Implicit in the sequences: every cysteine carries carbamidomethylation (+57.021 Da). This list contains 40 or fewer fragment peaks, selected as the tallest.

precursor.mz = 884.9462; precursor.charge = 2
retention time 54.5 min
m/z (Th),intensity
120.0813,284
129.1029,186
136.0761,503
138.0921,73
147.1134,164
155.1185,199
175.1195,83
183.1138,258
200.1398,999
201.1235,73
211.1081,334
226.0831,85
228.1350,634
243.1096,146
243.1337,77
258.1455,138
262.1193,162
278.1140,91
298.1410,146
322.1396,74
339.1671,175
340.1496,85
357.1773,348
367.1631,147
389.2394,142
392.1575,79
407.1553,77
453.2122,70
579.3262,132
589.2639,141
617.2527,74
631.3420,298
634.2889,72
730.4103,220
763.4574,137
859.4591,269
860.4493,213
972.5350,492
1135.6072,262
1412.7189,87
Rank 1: NLENYYLEVNQLEK
Match confidence: firm, 99%
Calculated monoisotopic mass: 1767.8679 Da
Matched intensity: 72%
Cleavages seen: 9 of 13
Source protein: Lumican (LUM, P51884)
Annotation:
* 147.1134 = y1
* 389.2394 = y3
* 631.3420 = y5
* 730.4103 = y6
* 859.4591 = y7
* 972.5350 = y8
* 1135.6072 = y9
* 1412.7189 = y11
* 228.1350 = b2
* 357.1773 = b3
* 634.2889 = b5
* 129.1029 = y1-H2O
* 258.1455 = y2-H2O
* 211.1081 = b2-NH3
* 339.1671 = b3-H2O
* 340.1496 = b3-NH3
* 453.2122 = b4-H2O
* 617.2527 = b5-NH3
* 200.1398 = a2
* 243.1096 = NQ internal
* 243.1337 = LE internal
* 278.1140 = NY internal
* 407.1553 = ENY internal
* 136.0761 = imm. Y

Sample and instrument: Sample origin: Homo sapiens. Fragmentation used: HCD.